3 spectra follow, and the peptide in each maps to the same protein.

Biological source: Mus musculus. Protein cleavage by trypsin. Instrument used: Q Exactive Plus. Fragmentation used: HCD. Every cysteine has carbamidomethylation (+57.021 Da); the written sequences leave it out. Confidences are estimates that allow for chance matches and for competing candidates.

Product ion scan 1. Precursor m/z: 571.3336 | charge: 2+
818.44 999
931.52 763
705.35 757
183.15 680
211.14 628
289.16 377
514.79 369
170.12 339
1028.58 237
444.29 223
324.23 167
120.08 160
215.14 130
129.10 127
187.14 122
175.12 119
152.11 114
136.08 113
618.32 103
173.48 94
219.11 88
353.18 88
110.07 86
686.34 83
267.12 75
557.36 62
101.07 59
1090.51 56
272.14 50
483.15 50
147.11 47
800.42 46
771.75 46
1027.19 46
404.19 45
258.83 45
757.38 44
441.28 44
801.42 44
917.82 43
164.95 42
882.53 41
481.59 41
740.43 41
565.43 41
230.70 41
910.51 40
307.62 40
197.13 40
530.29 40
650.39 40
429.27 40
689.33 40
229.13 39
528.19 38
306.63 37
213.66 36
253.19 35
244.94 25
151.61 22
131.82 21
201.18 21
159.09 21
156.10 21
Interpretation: LPLLSK[hydroxyisobutyryl]DNR
Certainty: good
Fragment annotation:
ion	m/z
y6	818.44
y7	931.52
y5	705.35
a2	183.15
b2	211.14
y2	289.16
y8^2+	514.79
y8	1028.58
b3	324.23
y1	175.12
y4	618.32
y5^2+	353.18
y2-17	272.14
y6-18	800.42
y3	404.19
y6-17	801.42

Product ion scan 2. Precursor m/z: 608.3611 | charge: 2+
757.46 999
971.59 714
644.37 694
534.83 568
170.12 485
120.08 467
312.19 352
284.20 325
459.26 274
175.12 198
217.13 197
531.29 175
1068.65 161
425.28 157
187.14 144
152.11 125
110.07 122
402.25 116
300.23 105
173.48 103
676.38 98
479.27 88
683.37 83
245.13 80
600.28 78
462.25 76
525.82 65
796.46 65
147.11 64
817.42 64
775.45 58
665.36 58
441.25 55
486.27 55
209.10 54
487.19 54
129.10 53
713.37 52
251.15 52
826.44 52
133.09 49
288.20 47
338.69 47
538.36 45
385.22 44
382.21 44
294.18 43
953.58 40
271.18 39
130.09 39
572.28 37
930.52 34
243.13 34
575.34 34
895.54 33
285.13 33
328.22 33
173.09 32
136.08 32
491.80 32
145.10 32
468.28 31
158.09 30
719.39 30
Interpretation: FPK[hydroxyisobutyryl]ILENLR
Certainty: good
Fragment annotation:
ion	m/z
y6	757.46
y7	971.59
y5	644.37
y8^2+	534.83
imm. F	120.08
internal PK[hydroxyisobutyryl]	312.19
internal PK[hydroxyisobutyryl]-28	284.20
b3	459.26
y1	175.12
a2	217.13
y4	531.29
y8	1068.65
internal PK[hydroxyisobutyryl]I	425.28
y3	402.25
internal K[hydroxyisobutyryl]I-28	300.23
b2	245.13
y8-18^2+	525.82
b6-18	796.46
b3-18	441.25
y2	288.20
internal PK[hydroxyisobutyryl]IL	538.36
y3-17	385.22
y7-18	953.58
y2-17	271.18
internal LE	243.13
internal K[hydroxyisobutyryl]I	328.22
y1-17	158.09

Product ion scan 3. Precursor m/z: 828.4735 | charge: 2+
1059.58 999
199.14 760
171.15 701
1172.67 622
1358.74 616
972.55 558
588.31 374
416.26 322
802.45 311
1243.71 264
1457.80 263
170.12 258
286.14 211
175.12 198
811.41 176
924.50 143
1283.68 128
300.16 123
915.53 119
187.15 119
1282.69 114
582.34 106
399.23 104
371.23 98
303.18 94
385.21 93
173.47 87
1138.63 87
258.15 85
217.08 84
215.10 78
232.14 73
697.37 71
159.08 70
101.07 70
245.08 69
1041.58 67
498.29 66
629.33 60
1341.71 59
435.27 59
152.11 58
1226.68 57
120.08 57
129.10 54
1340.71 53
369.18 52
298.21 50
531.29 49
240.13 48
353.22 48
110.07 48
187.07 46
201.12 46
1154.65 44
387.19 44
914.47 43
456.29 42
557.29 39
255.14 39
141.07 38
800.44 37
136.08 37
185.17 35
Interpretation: VVVDALSGLK[hydroxyisobutyryl]GDLAGR
Certainty: good
Fragment annotation:
ion	m/z
y10	1059.58
b2	199.14
a2	171.15
y11	1172.67
y13	1358.74
y9	972.55
y6	588.31
y4	416.26
y7	802.45
y12	1243.71
y14	1457.80
internal VDA	286.14
y1	175.12
internal DAL	300.16
y8	915.53
internal VDAL	399.23
internal LSGL	371.23
y3	303.18
internal VVDA	385.21
internal LSG	258.15
internal VD	215.10
y2	232.14
internal DA-28	159.08
y10-18	1041.58
y13-17	1341.71
y12-17	1226.68
b3	298.21
y5	531.29
internal LSG-18	240.13
internal DA	187.07
internal LS	201.12
y11-18	1154.65
internal K[hydroxyisobutyryl]GD	387.19

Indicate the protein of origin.
Creatine kinase U-type, mitochondrial (Ckmt1, P30275).

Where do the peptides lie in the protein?
VVVDALSGLKGDLAGR (191-206), LPLLSKDNR (333-341), FPKILENLR (342-350).

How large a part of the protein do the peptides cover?
8% (34 of 418 residues).